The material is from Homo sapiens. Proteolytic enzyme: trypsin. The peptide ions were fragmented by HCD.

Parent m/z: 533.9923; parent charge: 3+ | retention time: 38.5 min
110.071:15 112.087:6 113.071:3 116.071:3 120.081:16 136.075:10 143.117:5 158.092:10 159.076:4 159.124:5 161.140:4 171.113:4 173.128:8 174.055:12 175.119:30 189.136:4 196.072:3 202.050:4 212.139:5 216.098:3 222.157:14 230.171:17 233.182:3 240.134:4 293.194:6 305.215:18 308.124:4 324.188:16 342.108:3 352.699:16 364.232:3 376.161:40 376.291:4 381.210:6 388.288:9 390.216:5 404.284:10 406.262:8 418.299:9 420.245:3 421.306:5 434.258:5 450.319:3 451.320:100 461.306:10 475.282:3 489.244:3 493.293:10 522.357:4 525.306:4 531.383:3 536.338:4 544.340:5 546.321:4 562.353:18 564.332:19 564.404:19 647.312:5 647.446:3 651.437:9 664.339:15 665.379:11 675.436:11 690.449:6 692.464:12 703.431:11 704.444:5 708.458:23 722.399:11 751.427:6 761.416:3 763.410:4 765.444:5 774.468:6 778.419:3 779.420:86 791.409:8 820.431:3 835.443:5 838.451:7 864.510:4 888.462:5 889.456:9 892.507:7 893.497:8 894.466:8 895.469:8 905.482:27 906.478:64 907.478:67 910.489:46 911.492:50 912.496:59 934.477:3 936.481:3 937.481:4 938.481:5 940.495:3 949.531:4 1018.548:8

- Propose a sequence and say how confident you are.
  [TMTpro]-TSATGGLGSIK[TMTpro] (confident)

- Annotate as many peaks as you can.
  y1 451.320 | y2 564.404 | y3 651.437 | y4 708.458 | b1 406.262 | b2 493.293 | b3 564.332 | b4 665.379 | b5 722.399 | b6 779.420 | b7 892.507 | b8 949.531 | y4-H2O 690.449 | b2-H2O 475.282 | b3-H2O 546.321 | b6-H2O 761.416 | b9-H2O 1018.548 | a3 536.338 | a6 751.427 | a7 864.510 | internal TGG 216.098 | cleaved tag 305.215